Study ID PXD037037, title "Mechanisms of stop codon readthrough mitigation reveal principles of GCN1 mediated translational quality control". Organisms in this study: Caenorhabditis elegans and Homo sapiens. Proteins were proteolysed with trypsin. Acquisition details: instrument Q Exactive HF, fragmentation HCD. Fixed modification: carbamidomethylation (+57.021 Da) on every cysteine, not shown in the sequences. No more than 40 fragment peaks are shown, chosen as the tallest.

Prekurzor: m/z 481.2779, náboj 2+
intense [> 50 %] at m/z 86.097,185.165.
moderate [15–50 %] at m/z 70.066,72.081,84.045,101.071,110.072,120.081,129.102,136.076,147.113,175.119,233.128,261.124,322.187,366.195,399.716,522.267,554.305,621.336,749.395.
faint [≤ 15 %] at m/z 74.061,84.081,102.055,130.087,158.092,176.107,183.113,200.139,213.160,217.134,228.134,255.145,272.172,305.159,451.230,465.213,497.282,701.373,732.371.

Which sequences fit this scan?
LVQVAEFR
Confidence: almost certain, 99%

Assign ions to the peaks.
- 72.081: imm. V
- 84.045: imm. E-H2O
- 86.097: imm. L/I
- 101.071: imm. Q
- 102.055: imm. E
- 120.081: imm. F
- 158.092: y(1)-NH3
- 175.119: y(1)
- 185.165: a(2)
- 200.139: internal-VQ-CO
- 213.160: b(2)
- 228.134: internal-VQ
- 305.159: y(2)-NH3
- 322.187: y(2)
- 366.195: y(6)-H2O 2+
- 451.230: y(3)
- 522.267: y(4)
- 621.336: y(5)
- 732.371: y(6)-NH3
- 749.395: y(6)

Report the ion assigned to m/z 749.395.
The ion y(6) accounts for m/z 749.395: the last 6 residues (QVAEFR), charge 1+.

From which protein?
MPN domain-containing protein (CELE_F25H2.4, Q93568, Caenorhabditis elegans), residues 188 to 195.

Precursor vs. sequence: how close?
The m/z calculates to 481.2769, so the error is +2.1 ppm.